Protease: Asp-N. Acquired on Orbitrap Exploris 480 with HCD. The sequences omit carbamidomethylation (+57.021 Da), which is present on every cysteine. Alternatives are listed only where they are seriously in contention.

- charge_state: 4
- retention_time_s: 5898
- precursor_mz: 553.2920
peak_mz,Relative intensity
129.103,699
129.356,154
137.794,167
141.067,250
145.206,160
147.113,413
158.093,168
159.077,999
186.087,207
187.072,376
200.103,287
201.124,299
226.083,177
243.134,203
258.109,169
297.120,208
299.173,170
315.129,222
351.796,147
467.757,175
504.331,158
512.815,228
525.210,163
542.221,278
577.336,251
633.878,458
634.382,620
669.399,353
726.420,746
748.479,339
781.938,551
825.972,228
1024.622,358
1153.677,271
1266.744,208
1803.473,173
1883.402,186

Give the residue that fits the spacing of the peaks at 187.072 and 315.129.
The difference is 128.057, which corresponds to glutamine (Q), residue mass 128.059.

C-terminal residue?
That is lysine (K).

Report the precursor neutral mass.
2209.139 Da, where the mass equals 4 times (m/z − 1.00728).

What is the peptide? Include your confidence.
DAQSSAAQNALEYLKIMTKK
Probability correct: 0.99

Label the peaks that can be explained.
159.077 = a2, 726.420 = y12(2+), 129.103 = y1-H2O, 634.382 = y10(2+) isotope, 781.938 = y13-NH3(2+), 633.878 = y10(2+), 147.113 = y1, 187.072 = b2, 1024.622 = y8, 669.399 = y11(2+), 748.479 = y6, 200.103 = internal-AQ, 542.221 = b6-H2O, 1153.677 = y9, 577.336 = y9(2+), 512.815 = y8(2+), 825.972 = y14(2+), 315.129 = b3, 1266.744 = y10, 297.120 = b3-H2O, 186.087 = internal-NA, 243.134 = internal-LE, 299.173 = internal-NAL, 158.093 = internal-NA-CO